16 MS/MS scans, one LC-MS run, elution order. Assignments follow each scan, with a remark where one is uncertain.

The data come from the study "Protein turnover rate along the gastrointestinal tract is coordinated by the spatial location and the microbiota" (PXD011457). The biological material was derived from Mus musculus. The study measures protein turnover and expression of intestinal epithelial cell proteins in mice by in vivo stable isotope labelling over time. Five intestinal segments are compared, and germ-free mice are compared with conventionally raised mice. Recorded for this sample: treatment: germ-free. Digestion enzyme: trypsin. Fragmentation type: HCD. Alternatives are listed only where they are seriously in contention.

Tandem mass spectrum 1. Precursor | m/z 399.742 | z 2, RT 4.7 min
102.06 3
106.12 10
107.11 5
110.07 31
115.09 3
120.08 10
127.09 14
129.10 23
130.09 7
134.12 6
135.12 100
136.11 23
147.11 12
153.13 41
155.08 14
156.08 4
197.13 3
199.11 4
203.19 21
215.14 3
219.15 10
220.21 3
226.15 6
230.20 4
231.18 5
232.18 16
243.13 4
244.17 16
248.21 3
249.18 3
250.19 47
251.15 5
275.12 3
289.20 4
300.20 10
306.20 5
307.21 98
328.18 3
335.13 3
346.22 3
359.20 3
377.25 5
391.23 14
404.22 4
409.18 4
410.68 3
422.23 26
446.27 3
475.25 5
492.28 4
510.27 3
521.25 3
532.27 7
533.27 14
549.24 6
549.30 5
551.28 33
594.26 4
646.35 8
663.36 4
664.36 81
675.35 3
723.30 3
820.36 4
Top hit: K[Label:13C(6)]LEDGPK[Label:13C(6)]
Probability: 99%
What each peak is:
- y1, 153.13
- y2, 250.19
- y3, 307.21
- y4, 422.23
- y5, 551.28
- y6, 664.36
- b2, 248.21
- b3, 377.25
- b4, 492.28
- b5, 549.30
- b6, 646.35
- y1-H2O, 135.12
- y1-NH3, 136.11
- y2-H2O, 232.18
- y3-H2O, 289.20
- y4-H2O, 404.22
- y5-H2O, 533.27
- b2-H2O, 230.20
- b2-NH3, 231.18
- b4-NH3, 475.25
- b5-NH3, 532.27
- a2, 220.21
- prec-NH3++, 391.23
- int. GP-CO, 127.09
- int. GP, 155.08
- int. LE-CO, 215.14
- int. LE, 243.13
- Imm-E, 102.06

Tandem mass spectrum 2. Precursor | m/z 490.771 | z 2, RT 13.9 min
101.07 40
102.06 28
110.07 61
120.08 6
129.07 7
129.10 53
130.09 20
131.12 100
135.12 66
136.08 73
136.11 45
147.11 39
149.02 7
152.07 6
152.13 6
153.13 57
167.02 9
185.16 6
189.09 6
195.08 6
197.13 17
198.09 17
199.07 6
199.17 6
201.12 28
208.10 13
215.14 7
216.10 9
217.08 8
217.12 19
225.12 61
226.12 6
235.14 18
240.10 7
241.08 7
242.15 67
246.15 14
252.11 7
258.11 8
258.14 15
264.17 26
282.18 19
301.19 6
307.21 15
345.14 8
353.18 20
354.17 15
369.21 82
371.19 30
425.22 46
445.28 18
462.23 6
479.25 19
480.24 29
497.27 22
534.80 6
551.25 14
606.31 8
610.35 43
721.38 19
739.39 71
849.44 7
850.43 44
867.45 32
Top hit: IQELQSEK[Label:13C(6)]
Probability: 99%
What each peak is:
- y1, 153.13
- y2, 282.18
- y3, 369.21
- y4, 497.27
- y5, 610.35
- y6, 739.39
- y7, 867.45
- b2, 242.15
- b3, 371.19
- y1-H2O, 135.12
- y1-NH3, 136.11
- y2-H2O, 264.17
- y4-H2O, 479.25
- y4-NH3, 480.24
- y6-H2O, 721.38
- y7-H2O, 849.44
- y7-NH3, 850.43
- y7-H2O++, 425.22
- b2-NH3, 225.12
- b3-H2O, 353.18
- b3-NH3, 354.17
- int. SE-CO, 189.09
- int. QS-H2O, 198.09
- int. SE-H2O, 199.07
- int. QS, 216.10
- int. SE, 217.08
- int. QE-H2O, 240.10
- int. QE, 258.11
- int. QSE, 345.14
- Imm-Q, 101.07
- Imm-E, 102.06

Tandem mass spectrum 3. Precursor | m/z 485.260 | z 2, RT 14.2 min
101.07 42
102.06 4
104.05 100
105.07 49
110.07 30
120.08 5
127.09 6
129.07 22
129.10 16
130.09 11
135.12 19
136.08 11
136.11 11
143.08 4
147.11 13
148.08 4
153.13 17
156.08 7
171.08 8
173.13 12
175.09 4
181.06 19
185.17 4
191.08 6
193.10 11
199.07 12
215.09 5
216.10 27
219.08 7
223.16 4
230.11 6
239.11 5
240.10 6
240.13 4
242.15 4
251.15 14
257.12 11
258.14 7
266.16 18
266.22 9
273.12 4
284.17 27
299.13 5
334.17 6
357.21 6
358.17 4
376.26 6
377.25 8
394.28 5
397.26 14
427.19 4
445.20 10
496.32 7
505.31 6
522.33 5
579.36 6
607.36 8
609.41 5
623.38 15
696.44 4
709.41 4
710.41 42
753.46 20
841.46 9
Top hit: GAMSTQQIK[Label:13C(6)]
Probability: 99%
What each peak is:
- y1, 153.13
- y2, 266.22
- y3, 394.28
- y4, 522.33
- y5, 623.38
- y6, 710.41
- y7, 841.46
- b2, 129.07
- y1-H2O, 135.12
- y1-NH3, 136.11
- y3-H2O, 376.26
- y3-NH3, 377.25
- y4-NH3, 505.31
- a2, 101.07
- int. TQQ, 358.17
- int. STQQ, 445.20
- Imm-M, 104.05

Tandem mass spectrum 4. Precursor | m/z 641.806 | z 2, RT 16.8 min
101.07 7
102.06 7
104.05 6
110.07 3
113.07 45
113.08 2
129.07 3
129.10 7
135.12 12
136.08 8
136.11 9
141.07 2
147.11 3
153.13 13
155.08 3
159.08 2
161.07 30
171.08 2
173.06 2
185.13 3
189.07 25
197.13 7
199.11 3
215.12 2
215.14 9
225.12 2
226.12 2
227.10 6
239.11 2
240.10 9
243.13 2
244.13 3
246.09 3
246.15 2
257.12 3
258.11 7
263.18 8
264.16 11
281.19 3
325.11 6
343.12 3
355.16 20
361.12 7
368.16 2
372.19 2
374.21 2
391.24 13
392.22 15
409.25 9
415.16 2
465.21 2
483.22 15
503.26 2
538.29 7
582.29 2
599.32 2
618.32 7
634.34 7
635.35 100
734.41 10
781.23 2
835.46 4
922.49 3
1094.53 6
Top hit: GMGDSTVPEQQK[Label:13C(6)]
Probability: 99%
What each peak is:
- y1, 153.13
- y2, 281.19
- y3, 409.25
- y4, 538.29
- y5, 635.35
- y6, 734.41
- y7, 835.46
- y8, 922.49
- y10, 1094.53
- b2, 189.07
- b3, 246.09
- b4, 361.12
- y1-H2O, 135.12
- y1-NH3, 136.11
- y2-H2O, 263.18
- y2-NH3, 264.16
- y3-H2O, 391.24
- y3-NH3, 392.22
- y5-NH3, 618.32
- a2, 161.07
- int. GD, 173.06
- int. VP, 197.13
- int. PE-CO, 199.11
- int. PE, 227.10
- int. EQ-H2O, 240.10
- int. QQ, 257.12
- int. EQ, 258.11
- int. PEQ, 355.16
- int. PEQQ, 483.22
- Imm-Q, 101.07
- Imm-E, 102.06
- Imm-M, 104.05

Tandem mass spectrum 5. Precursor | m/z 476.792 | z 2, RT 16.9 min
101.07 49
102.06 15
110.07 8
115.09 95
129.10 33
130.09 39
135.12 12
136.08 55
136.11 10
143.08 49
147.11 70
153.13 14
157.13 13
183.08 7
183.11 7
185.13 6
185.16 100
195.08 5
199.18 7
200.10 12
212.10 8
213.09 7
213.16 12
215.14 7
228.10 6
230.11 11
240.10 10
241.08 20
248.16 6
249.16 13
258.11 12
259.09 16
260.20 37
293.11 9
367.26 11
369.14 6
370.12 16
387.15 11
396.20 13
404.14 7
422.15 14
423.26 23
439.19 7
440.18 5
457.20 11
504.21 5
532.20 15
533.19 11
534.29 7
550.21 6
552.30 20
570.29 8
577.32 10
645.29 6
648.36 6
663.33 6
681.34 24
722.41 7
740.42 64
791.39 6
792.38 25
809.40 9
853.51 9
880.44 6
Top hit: VIGSTQTIK[Label:13C(6)]
Probability: 80%
Alternative assignments: something else 20%
What each peak is:
- y1, 153.13
- y3, 367.26
- y7, 740.42
- y8, 853.51
- b2, 213.16
- y1-H2O, 135.12
- y1-NH3, 136.11
- y7-H2O, 722.41
- a2, 185.16
- Imm-Q, 101.07

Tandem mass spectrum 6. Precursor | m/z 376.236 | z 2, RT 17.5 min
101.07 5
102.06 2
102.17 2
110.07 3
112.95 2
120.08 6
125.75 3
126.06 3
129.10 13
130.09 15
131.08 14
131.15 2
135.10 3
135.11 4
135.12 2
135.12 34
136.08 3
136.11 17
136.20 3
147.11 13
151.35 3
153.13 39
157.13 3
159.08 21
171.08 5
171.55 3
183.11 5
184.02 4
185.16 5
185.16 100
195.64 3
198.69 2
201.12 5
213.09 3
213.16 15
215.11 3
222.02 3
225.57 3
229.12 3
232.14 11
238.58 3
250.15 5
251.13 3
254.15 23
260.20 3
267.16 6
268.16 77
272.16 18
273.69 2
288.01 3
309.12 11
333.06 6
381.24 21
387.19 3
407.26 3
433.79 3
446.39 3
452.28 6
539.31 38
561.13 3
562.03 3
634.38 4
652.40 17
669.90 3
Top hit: VLSAIDK[Label:13C(6)]
Probability: 99%
What each peak is:
- y1, 153.13
- y2, 268.16
- y3, 381.24
- y4, 452.28
- y5, 539.31
- y6, 652.40
- b2, 213.16
- y1-H2O, 135.12
- y1-NH3, 136.11
- y2-H2O, 250.15
- y2-NH3, 251.13
- y6-H2O, 634.38
- a2, 185.16
- int. SA-CO, 131.08
- int. SA, 159.08
- int. LS-H2O, 183.11
- int. LS, 201.12
- int. ID, 229.12
- int. LSA-H2O, 254.15
- int. LSA, 272.16
- int. SAID, 387.19

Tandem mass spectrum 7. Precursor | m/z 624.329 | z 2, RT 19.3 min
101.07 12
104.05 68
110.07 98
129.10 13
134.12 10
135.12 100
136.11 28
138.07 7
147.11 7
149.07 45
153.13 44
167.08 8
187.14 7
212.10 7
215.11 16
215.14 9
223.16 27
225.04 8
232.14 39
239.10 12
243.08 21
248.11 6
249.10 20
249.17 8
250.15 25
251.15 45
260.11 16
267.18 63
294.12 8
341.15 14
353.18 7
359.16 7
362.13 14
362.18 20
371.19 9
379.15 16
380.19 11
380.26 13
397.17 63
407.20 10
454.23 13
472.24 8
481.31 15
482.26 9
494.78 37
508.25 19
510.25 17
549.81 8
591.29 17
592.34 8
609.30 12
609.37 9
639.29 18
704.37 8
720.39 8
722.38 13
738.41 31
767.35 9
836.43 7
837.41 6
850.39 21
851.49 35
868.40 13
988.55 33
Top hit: MQHLEQTLNK[Label:13C(6)]
Probability: 99%
What each peak is:
- y1, 153.13
- y2, 267.18
- y3, 380.26
- y4, 481.31
- y5, 609.37
- y6, 738.41
- y7, 851.49
- y8, 988.55
- y8++, 494.78
- b2, 260.11
- b3, 397.17
- b4, 510.25
- b5, 639.29
- b6, 767.35
- b7, 868.40
- y1-H2O, 135.12
- y1-NH3, 136.11
- y2-H2O, 249.17
- y2-NH3, 250.15
- y5-NH3, 592.34
- y6-H2O, 720.39
- y9-H2O++, 549.81
- b2-NH3, 243.08
- b3-H2O, 379.15
- b7-H2O, 850.39
- a4, 482.26
- int. TL-CO, 187.14
- int. TL, 215.14
- int. HL-CO, 223.16
- int. HL, 251.15
- int. EQT-H2O, 341.15
- int. EQT, 359.16
- int. HLE-H2O, 362.18
- int. LEQ, 371.19
- int. HLE, 380.19
- int. LEQT, 472.24
- int. QHLE, 508.25
- Imm-Q, 101.07
- Imm-M, 104.05
- Imm-H, 110.07

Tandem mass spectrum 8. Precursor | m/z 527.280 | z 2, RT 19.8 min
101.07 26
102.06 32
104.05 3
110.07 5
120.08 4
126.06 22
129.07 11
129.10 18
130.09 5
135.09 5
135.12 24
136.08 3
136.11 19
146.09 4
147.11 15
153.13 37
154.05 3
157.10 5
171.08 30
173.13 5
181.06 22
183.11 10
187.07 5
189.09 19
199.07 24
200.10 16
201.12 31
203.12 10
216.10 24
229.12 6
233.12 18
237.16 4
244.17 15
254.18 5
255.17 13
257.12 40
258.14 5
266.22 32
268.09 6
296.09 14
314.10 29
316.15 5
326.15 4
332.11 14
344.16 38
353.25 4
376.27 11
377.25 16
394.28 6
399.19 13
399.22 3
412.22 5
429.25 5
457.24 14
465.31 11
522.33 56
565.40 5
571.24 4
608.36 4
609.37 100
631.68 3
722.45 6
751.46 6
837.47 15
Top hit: ESDLSGAQIK[Label:13C(6)]
Probability: 99%
What each peak is:
- y1, 153.13
- y2, 266.22
- y3, 394.28
- y4, 465.31
- y5, 522.33
- y6, 609.37
- y7, 722.45
- y8, 837.47
- b3, 332.11
- y1-H2O, 135.12
- y1-NH3, 136.11
- y3-H2O, 376.27
- y3-NH3, 377.25
- b2-H2O, 199.07
- b3-H2O, 314.10
- b6-H2O, 571.24
- a1, 102.06
- a2, 189.09
- int. GA, 129.07
- int. LS-CO, 173.13
- int. LS-H2O, 183.11
- int. AQ, 200.10
- int. LS, 201.12
- int. SGA, 216.10
- int. DL, 229.12
- int. GAQ, 257.12
- int. LSG, 258.14
- int. SDL, 316.15
- int. SGAQ, 344.16
- Imm-Q, 101.07

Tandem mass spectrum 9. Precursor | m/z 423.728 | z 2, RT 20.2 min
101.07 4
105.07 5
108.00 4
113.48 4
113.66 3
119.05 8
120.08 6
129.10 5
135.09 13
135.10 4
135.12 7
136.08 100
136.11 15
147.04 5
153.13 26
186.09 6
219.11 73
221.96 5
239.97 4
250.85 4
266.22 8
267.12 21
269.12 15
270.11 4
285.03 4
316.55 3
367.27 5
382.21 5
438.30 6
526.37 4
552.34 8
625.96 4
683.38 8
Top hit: YMNATLK[Label:13C(6)]
Probability: 99%
What each peak is:
- y1, 153.13
- y2, 266.22
- y3, 367.27
- y4, 438.30
- y5, 552.34
- y6, 683.38
- y1-H2O, 135.12
- y1-NH3, 136.11
- a2, 267.12
- int. NA, 186.09
- Imm-Y, 136.08

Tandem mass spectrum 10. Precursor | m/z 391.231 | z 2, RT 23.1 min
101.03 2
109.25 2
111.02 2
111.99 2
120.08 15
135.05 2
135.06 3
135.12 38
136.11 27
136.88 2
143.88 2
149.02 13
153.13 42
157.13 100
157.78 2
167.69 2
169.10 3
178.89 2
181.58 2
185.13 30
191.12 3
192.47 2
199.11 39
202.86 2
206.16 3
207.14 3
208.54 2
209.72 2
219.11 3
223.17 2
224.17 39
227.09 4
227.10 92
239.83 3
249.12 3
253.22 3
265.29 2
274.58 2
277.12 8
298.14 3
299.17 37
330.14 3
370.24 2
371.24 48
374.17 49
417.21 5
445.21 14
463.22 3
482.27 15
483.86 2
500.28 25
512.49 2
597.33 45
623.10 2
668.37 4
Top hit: LAPEFAK[Label:13C(6)]
Probability: 99%
What each peak is:
- y1, 153.13
- y2, 224.17
- y3, 371.24
- y4, 500.28
- y5, 597.33
- y5++, 299.17
- y6, 668.37
- b2, 185.13
- y1-H2O, 135.12
- y1-NH3, 136.11
- y2-H2O, 206.16
- y2-NH3, 207.14
- y4-H2O, 482.27
- a2, 157.13
- int. AP, 169.10
- int. FA-CO, 191.12
- int. PE-CO, 199.11
- int. FA, 219.11
- int. PE, 227.10
- int. EF-CO, 249.12
- int. EF, 277.12
- int. APE, 298.14
- int. PEF, 374.17
- int. APEF, 445.21
- Imm-F, 120.08

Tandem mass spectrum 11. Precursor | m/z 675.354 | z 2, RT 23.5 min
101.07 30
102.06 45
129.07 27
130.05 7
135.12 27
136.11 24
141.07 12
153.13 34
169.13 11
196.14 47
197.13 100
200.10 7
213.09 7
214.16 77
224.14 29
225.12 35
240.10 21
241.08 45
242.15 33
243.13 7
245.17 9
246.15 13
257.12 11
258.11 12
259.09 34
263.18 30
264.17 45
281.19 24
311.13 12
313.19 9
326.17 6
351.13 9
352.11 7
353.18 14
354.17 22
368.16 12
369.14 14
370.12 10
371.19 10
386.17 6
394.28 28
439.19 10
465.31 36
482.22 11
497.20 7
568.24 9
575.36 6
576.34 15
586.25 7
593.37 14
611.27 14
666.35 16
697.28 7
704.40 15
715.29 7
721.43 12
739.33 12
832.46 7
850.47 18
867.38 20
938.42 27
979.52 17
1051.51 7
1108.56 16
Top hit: QLEEEQQALQK[Label:13C(6)]
Probability: 99%
What each peak is:
- y1, 153.13
- y2, 281.19
- y3, 394.28
- y4, 465.31
- y5, 593.37
- y6, 721.43
- y7, 850.47
- y8, 979.52
- y9, 1108.56
- b2, 242.15
- b3, 371.19
- y1-H2O, 135.12
- y1-NH3, 136.11
- y2-H2O, 263.18
- y2-NH3, 264.17
- y5-NH3, 576.34
- y6-NH3, 704.40
- y7-H2O, 832.46
- b2-H2O, 224.14
- b2-NH3, 225.12
- b3-H2O, 353.18
- b3-NH3, 354.17
- b4-H2O, 482.22
- b5-H2O, 611.27
- b6-H2O, 739.33
- b7-H2O, 867.38
- b8-H2O, 938.42
- b9-H2O, 1051.51
- a1, 101.07
- a2, 214.16
- prec-H2O++, 666.35
- int. QA, 200.10
- int. EQ-H2O, 240.10
- int. EE-H2O, 241.08
- int. LE, 243.13
- int. QQ, 257.12
- int. EQ, 258.11
- int. EE, 259.09
- int. QAL, 313.19
- int. EQQ-H2O, 368.16
- int. EQQ, 386.17
- Imm-E, 102.06

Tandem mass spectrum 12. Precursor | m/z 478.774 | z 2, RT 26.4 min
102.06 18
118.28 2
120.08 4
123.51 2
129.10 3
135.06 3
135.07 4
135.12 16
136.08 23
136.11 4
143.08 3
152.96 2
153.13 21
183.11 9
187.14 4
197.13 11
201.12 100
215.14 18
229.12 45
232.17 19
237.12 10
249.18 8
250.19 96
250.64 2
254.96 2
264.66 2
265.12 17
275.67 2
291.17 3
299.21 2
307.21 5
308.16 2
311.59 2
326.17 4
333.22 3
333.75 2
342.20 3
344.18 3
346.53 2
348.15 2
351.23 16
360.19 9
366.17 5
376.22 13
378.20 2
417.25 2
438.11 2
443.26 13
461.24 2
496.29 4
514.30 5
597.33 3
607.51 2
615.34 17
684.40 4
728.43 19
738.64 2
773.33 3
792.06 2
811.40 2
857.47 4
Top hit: VEITYTPK[Label:13C(6)]
Probability: 99%
What each peak is:
- y1, 153.13
- y2, 250.19
- y3, 351.23
- y4, 514.30
- y5, 615.34
- y6, 728.43
- y7, 857.47
- b2, 229.12
- b3, 342.20
- y1-H2O, 135.12
- y1-NH3, 136.11
- y2-H2O, 232.17
- y3-H2O, 333.22
- y4-H2O, 496.29
- y5-H2O, 597.33
- a2, 201.12
- int. IT-CO, 187.14
- int. IT-H2O, 197.13
- int. IT, 215.14
- int. TY-CO, 237.12
- int. TY, 265.12
- int. EIT-H2O, 326.17
- int. EIT, 344.18
- int. TYT-H2O, 348.15
- int. ITY-H2O, 360.19
- int. TYT, 366.17
- int. ITY, 378.20
- Imm-E, 102.06
- Imm-Y, 136.08

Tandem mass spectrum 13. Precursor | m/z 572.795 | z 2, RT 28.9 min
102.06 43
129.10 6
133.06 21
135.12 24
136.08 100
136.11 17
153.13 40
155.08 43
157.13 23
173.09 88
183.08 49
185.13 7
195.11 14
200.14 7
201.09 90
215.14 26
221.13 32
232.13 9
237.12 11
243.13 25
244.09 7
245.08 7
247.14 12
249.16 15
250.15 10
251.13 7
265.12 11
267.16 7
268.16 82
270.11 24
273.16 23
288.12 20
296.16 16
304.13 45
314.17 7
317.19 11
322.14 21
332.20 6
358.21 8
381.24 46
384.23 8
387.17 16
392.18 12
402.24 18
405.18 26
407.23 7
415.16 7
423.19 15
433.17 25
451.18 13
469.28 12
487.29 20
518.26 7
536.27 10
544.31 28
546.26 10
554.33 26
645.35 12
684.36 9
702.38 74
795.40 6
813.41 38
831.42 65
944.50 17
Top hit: EAIEGTYIDK[Label:13C(6)]
Probability: 99%
What each peak is:
- y1, 153.13
- y2, 268.16
- y3, 381.24
- y4, 544.31
- y5, 645.35
- y6, 702.38
- y7, 831.42
- y8, 944.50
- b2, 201.09
- b3, 314.17
- y1-H2O, 135.12
- y1-NH3, 136.11
- y2-H2O, 250.15
- y2-NH3, 251.13
- y6-H2O, 684.36
- y7-H2O, 813.41
- b2-H2O, 183.08
- b3-H2O, 296.16
- a1, 102.06
- a2, 173.09
- int. AI-CO, 157.13
- int. AI, 185.13
- int. IE-CO, 215.14
- int. TY-CO, 237.12
- int. IE, 243.13
- int. TY, 265.12
- int. EGT-H2O, 270.11
- int. EGT, 288.12
- int. GTY-H2O, 304.13
- int. GTY, 322.14
- int. YID, 392.18
- int. EGTY, 451.18
- Imm-Y, 136.08

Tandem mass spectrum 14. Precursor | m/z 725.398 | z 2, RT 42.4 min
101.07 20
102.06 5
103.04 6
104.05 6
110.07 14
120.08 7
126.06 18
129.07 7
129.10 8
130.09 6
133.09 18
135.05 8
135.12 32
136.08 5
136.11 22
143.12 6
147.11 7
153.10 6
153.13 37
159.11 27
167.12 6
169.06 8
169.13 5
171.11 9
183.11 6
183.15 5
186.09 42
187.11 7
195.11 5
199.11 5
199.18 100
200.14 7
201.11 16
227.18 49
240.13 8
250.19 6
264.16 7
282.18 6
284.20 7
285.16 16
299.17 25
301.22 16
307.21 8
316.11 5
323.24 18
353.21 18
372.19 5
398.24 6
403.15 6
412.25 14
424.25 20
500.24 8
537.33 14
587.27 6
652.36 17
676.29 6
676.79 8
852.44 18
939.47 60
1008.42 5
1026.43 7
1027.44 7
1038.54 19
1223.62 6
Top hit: LLGQVSAEDLAAEK[Label:13C(6)]
Probability: 99%
What each peak is:
- y1, 153.13
- y2, 282.18
- y3, 353.21
- y4, 424.25
- y5, 537.33
- y6, 652.36
- y8, 852.44
- y9, 939.47
- y10, 1038.54
- y12, 1223.62
- b2, 227.18
- b3, 284.20
- b4, 412.25
- y1-H2O, 135.12
- y1-NH3, 136.11
- y2-H2O, 264.16
- a2, 199.18
- int. LG-CO, 143.12
- int. VS-CO, 159.11
- int. LG, 171.11
- int. GQ, 186.09
- int. VS, 187.11
- int. GQV, 285.16
- int. LGQ, 299.17
- int. AED, 316.11
- int. GQVS, 372.19
- int. LGQV, 398.24
- int. SAED, 403.15
- Imm-Q, 101.07
- Imm-E, 102.06

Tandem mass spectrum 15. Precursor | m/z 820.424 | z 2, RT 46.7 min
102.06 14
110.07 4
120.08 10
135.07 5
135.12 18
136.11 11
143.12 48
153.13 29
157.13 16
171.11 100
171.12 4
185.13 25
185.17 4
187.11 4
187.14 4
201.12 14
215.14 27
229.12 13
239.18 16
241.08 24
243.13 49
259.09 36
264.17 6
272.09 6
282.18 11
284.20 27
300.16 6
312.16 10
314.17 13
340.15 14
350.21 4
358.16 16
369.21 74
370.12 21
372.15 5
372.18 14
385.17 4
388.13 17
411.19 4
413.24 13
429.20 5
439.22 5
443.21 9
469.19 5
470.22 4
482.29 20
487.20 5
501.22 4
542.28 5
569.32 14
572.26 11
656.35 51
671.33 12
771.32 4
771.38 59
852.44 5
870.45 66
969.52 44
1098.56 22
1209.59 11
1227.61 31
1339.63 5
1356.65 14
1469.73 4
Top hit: VALEEEVVDSSISEK[Label:13C(6)]
Probability: 99%
What each peak is:
- y1, 153.13
- y2, 282.18
- y3, 369.21
- y4, 482.29
- y5, 569.32
- y6, 656.35
- y7, 771.38
- y8, 870.45
- y9, 969.52
- y10, 1098.56
- y11, 1227.61
- y12, 1356.65
- y13, 1469.73
- b2, 171.11
- b3, 284.20
- b4, 413.24
- b5, 542.28
- b6, 671.33
- y1-H2O, 135.12
- y1-NH3, 136.11
- y2-H2O, 264.17
- y8-H2O, 852.44
- y11-H2O, 1209.59
- y12-NH3, 1339.63
- a2, 143.12
- int. AL-CO, 157.13
- int. AL, 185.13
- int. SI, 201.12
- int. LE-CO, 215.14
- int. EV, 229.12
- int. EE-H2O, 241.08
- int. LE, 243.13
- int. EE, 259.09
- int. ALE, 314.17
- int. EEV-H2O, 340.15
- int. EEV, 358.16
- int. EEE-H2O, 370.12
- int. LEE, 372.18
- int. EEE, 388.13
- int. ALEE, 443.21
- int. EEEV, 487.20
- int. LEEE, 501.22
- Imm-E, 102.06

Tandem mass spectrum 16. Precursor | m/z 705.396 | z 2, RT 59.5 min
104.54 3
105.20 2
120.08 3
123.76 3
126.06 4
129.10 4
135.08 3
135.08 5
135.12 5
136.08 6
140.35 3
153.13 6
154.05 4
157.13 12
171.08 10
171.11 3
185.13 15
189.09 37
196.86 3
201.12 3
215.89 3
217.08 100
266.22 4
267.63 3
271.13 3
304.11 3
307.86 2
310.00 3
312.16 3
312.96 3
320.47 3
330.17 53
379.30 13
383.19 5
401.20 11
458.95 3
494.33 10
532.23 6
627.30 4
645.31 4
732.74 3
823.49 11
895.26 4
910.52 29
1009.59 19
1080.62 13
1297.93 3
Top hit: SELAVSSELDLLK[Label:13C(6)]
Probability: 99%
What each peak is:
- y1, 153.13
- y2, 266.22
- y3, 379.30
- y4, 494.33
- y7, 823.49
- y8, 910.52
- y9, 1009.59
- y10, 1080.62
- b2, 217.08
- b3, 330.17
- b4, 401.20
- y1-H2O, 135.12
- b3-H2O, 312.16
- b4-H2O, 383.19
- a2, 189.09
- int. LA-CO, 157.13
- int. AV, 171.11
- int. LA, 185.13
- int. SSE, 304.11